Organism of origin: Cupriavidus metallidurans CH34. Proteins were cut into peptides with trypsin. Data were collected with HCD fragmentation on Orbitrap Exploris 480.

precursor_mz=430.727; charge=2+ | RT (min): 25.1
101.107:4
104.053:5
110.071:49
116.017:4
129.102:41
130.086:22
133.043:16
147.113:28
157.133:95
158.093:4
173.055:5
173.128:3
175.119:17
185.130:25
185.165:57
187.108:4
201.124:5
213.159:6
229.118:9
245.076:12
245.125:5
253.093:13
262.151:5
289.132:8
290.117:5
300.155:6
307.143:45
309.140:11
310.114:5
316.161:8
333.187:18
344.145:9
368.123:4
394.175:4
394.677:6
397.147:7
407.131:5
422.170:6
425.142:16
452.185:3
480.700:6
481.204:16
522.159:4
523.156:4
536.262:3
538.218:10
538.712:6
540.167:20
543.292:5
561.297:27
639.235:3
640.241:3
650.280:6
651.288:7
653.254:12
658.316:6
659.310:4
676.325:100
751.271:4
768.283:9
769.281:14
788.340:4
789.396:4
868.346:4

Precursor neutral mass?
From (m/z − 1.00728) × 2 we get 859.439 Da.

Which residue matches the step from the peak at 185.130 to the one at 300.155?
Measured gap 115.025 versus residue mass 115.027: a match to aspartate (D).

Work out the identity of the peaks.
y1 = 175.119, y2 = 262.151, y3 = 333.187, y5 = 561.297, y6 = 676.325, b2 = 185.130, b3 = 300.155, y1-17 = 158.093, y2-17 = 245.125, y3-17 = 316.161, y5-18 = 543.292, y6-18 = 658.316, a2 = 157.133, internal DEV = 344.145

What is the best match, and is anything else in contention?
ALDEVASR
Confidence: very strong, 99%
Could also be: none found

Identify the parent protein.
Malate dehydrogenase (mdh, Q1LKG0), residues 116 to 123.